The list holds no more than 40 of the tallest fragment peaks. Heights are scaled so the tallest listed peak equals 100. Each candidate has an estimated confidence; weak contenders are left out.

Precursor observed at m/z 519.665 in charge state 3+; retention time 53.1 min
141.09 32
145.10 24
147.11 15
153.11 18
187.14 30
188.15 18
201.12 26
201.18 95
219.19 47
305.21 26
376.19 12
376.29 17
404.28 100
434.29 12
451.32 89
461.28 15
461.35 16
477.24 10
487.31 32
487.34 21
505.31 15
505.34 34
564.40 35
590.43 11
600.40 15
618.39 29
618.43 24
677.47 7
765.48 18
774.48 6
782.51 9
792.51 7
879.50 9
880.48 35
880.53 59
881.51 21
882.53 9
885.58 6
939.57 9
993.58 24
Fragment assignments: 404.28: b1, 451.32: y1, 880.53: b5, 564.40: y2, 505.34: b2, 487.31: b2-H2O, 305.21: cleaved tag, 993.58: b6, 618.43: b3, 765.48: b4, 376.29: a1, 461.28: y5-H2O++, 600.40: b3-H2O, 434.29: y1-NH3, 590.43: a3, 477.24: int TLFD, 939.57: y5, 677.47: y3, 792.51: y4, 774.48: y4-H2O
Assignment: [+304.2054]-VTLFDLLK[+304.2054]
ID confidence: near certain
Mods: an iTRAQ 8-plex tag on the N-terminus and an iTRAQ 8-plex tag on K8; Formula: C60[13C]14H125N15[15N]2O18; Explained intensity: 53%; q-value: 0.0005; Source protein: Bacterial type II secretion system protein E domain-containing protein (TEU_11600, A0A097QWR4); Observed mass: 1555.973 Da; Order not shown by the fragments: none

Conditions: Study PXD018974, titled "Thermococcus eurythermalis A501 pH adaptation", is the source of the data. Taxon: Thermococcus eurythermalis. Conditions of this sample: strain: A501; material: cells; medium: Thermococcales rich medium; time: mid-exponential phase; mixed conditions: pH 4, pH 7 (control), pH 9; genome: CP008887-CP008888. Cleaved with trypsin. Tandem mass spectra were obtained on TripleTOF 5600.